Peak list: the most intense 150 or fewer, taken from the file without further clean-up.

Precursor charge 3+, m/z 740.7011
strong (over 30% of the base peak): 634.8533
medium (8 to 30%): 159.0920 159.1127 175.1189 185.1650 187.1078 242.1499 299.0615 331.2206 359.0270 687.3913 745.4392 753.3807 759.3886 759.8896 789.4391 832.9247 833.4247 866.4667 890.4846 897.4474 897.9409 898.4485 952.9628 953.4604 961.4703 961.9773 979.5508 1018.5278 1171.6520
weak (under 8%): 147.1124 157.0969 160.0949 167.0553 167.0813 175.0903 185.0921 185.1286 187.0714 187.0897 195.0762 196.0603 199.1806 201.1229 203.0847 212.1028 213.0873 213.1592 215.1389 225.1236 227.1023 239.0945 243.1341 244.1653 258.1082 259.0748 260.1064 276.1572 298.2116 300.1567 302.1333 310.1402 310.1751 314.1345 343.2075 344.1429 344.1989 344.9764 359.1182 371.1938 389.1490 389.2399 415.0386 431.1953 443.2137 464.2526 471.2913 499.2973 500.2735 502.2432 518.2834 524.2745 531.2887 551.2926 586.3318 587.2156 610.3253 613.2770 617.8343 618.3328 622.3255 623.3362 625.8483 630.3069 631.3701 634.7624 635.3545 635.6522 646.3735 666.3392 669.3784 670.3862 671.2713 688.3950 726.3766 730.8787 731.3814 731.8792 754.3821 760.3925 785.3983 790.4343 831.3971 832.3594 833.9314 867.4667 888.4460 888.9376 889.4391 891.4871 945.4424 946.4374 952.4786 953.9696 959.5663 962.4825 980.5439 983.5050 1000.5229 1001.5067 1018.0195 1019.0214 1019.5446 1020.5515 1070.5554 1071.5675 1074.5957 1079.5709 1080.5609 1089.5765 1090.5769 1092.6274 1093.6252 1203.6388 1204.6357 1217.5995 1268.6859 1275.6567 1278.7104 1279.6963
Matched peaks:
* 147.1124 = y1
* 276.1572 = y2
* 389.2399 = y3
* 518.2834 = y4
* 631.3701 = y5
* 789.4391 = y7
* 890.4846 = y8
* 1018.5278 = y9
* 1089.5765 = y10
* 1275.6567 = y11
* 213.1592 = b2
* 832.3594 = b7
* 945.4424 = b8
* 500.2735 = y4-H2O
* 1000.5229 = y9-H2O
* 1001.5067 = y9-NH3
* 1071.5675 = y10-H2O
* 185.1650 = a2
* 159.0920 = immonium W
* 160.0949 = immonium W M+1
* 891.4871 = y8 M+1
* 946.4374 = b8 M+1
* 1090.5769 = y10 M+1
Peptide matches:
* VLQDDC[Carbamidomethyl]TLWAQTGTLELEK	probable
Formula: C96H154N24O34S; Calculated mass: 2219.0780 Da; Error: +1.6 ppm; Share of listed intensity explained: 13%; Bond coverage: 12 of 18; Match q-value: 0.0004; Protein match: Oxidoreductase family protein (Bd1496, Q6MMX6); Species: Bdellovibrio bacteriovorus; Measured neutral mass: 2219.081 Da; Order not shown by the fragments: V1-L2, Q3-T7, G13-T14

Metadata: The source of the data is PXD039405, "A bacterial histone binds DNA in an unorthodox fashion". Digestion was done with trypsin. Spectra were acquired by HCD fragmentation.